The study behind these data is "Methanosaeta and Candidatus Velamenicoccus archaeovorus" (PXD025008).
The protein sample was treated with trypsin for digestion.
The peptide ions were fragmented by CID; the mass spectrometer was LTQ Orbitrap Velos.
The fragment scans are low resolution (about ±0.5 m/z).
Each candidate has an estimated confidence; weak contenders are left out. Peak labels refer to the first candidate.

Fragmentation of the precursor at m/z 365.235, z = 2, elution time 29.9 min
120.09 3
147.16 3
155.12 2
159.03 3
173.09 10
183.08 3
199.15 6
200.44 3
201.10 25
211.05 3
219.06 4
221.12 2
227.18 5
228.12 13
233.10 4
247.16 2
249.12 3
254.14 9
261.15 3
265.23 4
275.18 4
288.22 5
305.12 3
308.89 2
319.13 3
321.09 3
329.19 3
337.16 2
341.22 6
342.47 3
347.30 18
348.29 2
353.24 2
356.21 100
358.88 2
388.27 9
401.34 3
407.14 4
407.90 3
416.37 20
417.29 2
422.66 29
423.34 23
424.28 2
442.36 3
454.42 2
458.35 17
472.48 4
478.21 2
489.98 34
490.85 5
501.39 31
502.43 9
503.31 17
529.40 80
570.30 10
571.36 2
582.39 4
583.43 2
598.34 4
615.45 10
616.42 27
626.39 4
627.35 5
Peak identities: {"173.09": "a2", "183.08": "b2-18", "201.10": "b2", "254.14": "b3-18", "288.22": "y2", "329.19": "b4", "356.21": "p-18^2", "401.34": "y3", "442.36": "b5", "458.35": "y4", "529.40": "y5"}
Plausible peptides: {"TVAGILR": 0.80, "ISLAGLR": 0.10}
Observed mass: 728.455 Da